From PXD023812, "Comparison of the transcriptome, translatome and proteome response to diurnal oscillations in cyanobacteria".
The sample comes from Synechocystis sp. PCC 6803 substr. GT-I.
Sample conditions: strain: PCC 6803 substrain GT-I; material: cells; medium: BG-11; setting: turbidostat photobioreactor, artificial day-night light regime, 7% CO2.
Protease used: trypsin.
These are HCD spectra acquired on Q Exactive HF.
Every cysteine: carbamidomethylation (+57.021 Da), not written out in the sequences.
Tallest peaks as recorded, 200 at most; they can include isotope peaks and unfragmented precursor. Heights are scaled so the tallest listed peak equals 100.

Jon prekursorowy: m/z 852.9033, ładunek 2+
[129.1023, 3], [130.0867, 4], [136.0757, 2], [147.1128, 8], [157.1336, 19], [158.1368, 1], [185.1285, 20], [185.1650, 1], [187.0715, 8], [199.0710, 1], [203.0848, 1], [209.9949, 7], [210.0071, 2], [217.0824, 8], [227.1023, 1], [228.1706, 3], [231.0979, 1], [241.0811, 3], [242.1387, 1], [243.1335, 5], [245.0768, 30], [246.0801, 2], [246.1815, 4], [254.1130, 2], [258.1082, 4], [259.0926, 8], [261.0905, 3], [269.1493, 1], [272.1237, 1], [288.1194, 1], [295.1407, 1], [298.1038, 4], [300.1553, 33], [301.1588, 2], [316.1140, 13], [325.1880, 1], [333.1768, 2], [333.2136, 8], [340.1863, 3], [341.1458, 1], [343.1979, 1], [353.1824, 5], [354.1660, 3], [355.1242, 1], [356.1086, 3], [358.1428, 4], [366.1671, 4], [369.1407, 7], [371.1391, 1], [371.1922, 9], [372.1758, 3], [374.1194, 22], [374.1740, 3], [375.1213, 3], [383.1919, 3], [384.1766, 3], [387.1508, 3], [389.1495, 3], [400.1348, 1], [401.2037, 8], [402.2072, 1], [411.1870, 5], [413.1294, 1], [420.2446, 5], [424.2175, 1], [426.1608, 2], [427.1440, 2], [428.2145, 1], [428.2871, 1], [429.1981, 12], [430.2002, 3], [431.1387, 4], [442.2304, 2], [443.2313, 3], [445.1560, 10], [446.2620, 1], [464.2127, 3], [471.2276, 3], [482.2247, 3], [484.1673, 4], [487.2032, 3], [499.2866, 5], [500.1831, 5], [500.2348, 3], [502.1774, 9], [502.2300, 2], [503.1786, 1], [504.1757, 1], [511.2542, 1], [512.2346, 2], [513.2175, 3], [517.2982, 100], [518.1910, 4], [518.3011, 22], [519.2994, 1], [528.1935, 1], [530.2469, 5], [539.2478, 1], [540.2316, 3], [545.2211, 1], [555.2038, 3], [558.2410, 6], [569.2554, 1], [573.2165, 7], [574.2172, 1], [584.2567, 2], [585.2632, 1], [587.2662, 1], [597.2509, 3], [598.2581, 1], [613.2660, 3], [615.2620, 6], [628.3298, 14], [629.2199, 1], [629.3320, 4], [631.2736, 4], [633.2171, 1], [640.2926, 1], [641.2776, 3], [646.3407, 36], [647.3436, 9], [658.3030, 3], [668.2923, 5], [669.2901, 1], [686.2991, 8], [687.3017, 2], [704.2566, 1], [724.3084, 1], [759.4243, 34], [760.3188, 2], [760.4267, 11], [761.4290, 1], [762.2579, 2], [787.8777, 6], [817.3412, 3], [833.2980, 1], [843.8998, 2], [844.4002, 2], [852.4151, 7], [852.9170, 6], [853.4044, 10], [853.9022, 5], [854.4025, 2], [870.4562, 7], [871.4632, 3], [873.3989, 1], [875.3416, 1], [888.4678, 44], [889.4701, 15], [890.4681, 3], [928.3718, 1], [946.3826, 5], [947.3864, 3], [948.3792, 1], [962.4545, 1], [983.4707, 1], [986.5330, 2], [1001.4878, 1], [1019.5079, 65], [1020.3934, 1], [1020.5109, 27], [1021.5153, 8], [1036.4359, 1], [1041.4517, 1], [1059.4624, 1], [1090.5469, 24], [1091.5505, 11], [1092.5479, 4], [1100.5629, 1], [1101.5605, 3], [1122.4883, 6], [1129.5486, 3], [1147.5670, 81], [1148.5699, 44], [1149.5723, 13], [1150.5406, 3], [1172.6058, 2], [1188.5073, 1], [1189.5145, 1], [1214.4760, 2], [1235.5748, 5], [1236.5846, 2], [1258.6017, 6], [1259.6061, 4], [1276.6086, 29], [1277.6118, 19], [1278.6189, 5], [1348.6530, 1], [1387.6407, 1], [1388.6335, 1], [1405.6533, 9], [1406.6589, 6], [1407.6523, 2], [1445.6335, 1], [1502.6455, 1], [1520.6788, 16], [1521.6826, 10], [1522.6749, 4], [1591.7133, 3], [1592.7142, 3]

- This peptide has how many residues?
  16 residues.

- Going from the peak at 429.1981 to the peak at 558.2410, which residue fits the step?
  Measured gap 129.0429 versus residue mass 129.0426: a match to glutamate (E).

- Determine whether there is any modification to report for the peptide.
  None to report.

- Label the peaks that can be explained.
  y1+ +K 147.1128; y2+ +V 246.1815; y3+ +S 333.2136; y4+ +S 420.2446; y5+ +P 517.2982; y6+ +E 646.3407; y7+ +I 759.4243; y8+ +E 888.4678; y9+ +M 1019.5079; y10+ +A 1090.5469; y11+ +G 1147.5670; y12+ +E 1276.6086; y13+ +E 1405.6533; y14+ +D 1520.6788; y15+ +A 1591.7133; b2+ +LA 185.1285; b3+ +D 300.1553; b4+ +E 429.1981; b5+ +E 558.2410; b6+ +G 615.2620; b7+ +A 686.2991; b8+ +M 817.3412; b9+ +E 946.3826; b10+ +I 1059.4624; b11+ +E 1188.5073; y1-H2O+ 129.1023; y1-NH3+ 130.0867; y2-H2O+ 228.1706; y5-H2O+ 499.2866; y6-H2O+ 628.3298; y8-H2O+ 870.4562; y11-H2O+ 1129.5486; y12-H2O+ 1258.6017; y13-H2O+ 1387.6407; y13-NH3+ 1388.6335; b4-H2O+ 411.1870; b5-H2O+ 540.2316; b6-H2O+ 597.2509; b7-H2O+ 668.2923; b9-H2O+ 928.3718; b10-H2O+ 1041.4517; a2+ 157.1336; a4+ 401.2037; a5+ 530.2469; a6+ 587.2662; a7+ 658.3030; parent-H2O++ 843.8998; AD internal 187.0715; AM internal 203.0848; DE-CO internal 217.0824; EP internal 227.1023; EE-CO internal 231.0979; EE-H2O internal 241.0811; EI internal 243.1335; DE internal 245.0768; PSS-H2O internal 254.1130; EGA internal 258.1082; EE internal 259.0926; ME internal 261.0905; PSS internal 272.1237; ADE-H2O internal 298.1038; ADE internal 316.1140; IEP internal 340.1863; EIE-H2O internal 354.1660; DEE-H2O internal 356.1086; PSSV internal 371.1922; EIE internal 372.1758; DEE internal 374.1194; MEI internal 374.1740; EEGA internal 387.1508; EGAM internal 389.1495; DEEG internal 431.1387; ADEE internal 445.1560; a2+ isotope 158.1368; DE internal isotope 246.0801; b3+ isotope 301.1588; DEE internal isotope 375.1213; a4+ isotope 402.2072; b4+ isotope 430.2002; y5+ isotope 518.3011; y5+ 2nd isotope 519.2994; b6-H2O+ isotope 598.2581; y6-H2O+ isotope 629.3320; y6+ isotope 647.3436; b7-H2O+ isotope 669.2901; b7+ isotope 687.3017; y7+ isotope 760.4267; y7+ 2nd isotope 761.4290; parent-H2O++ isotope 844.4002; y8-H2O+ isotope 871.4632; y8+ isotope 889.4701; y8+ 2nd isotope 890.4681; b9+ isotope 947.3864; y9+ isotope 1020.5109; y9+ 2nd isotope 1021.5153; y10+ isotope 1091.5505; y10+ 2nd isotope 1092.5479; y11+ isotope 1148.5699; y11+ 2nd isotope 1149.5723; b11+ isotope 1189.5145; y12-H2O+ isotope 1259.6061; y12+ isotope 1277.6118; y12+ 2nd isotope 1278.6189; y13+ isotope 1406.6589; y13+ 2nd isotope 1407.6523; y14+ isotope 1521.6826; y14+ 2nd isotope 1522.6749; y15+ isotope 1592.7142

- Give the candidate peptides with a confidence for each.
  LADEEGAMEIEPSSVK
Estimated confidence: firm

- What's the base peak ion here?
  m/z 517.2982 = y5+; the last 5 residues (PSSVK), charge 1+.

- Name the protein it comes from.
  Photosystem II reaction center Psb28 protein (slr1739, P73731), residues 60 to 75.

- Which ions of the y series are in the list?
  y1, y2, y3, y4, y5, y6, y7, y8, y9, y10, y11, y12, y13, y14 and y15.

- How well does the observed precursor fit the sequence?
  -0.2 ppm, based on a calculated m/z of 852.9035.